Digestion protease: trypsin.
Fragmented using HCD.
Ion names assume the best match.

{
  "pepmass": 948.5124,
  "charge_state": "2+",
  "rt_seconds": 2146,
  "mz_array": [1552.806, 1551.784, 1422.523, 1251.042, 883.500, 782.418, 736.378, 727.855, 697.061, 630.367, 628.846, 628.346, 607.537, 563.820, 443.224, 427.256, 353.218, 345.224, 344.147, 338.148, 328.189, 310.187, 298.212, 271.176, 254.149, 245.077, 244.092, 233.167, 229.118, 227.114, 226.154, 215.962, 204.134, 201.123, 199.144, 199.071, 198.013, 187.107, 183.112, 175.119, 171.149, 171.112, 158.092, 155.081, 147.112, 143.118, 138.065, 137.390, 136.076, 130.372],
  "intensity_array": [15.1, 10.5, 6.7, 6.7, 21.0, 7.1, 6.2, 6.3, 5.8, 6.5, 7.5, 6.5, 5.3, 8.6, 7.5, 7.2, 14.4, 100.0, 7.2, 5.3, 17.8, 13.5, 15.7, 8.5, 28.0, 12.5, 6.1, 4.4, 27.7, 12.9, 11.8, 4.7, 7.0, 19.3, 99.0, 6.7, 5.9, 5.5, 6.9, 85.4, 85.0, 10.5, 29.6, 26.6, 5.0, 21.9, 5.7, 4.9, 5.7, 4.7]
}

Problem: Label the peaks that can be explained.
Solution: 175.119 (y1 +R), 345.224 (y3 +GL), 883.500 (y9), 563.820 (y11 2+ +SR), 628.346 (y12 2+ +E), 199.144 (b2 +VV), 298.212 (b3 +V), 427.256 (b4 +E), 1551.784 (b15), 158.092 (y1-NH3), 271.176 (y2-NH3), 443.224 (y4-NH3), 171.149 (a2), 143.118 (int. VA-CO), 155.081 (int. PG), 171.112 (int. VA), 201.123 (int. VE-CO), 229.118 (int. VE), 244.092 (int. ADG), 245.077 (int. DE), 254.149 (int. PGV), 328.189 (int. VVE), 344.147 (int. EVD), 353.218 (int. PGVV), 628.846 (y12 2+ M+1)

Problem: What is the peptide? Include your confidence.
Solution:
* VVVEVDESRPGVVADGLR, firm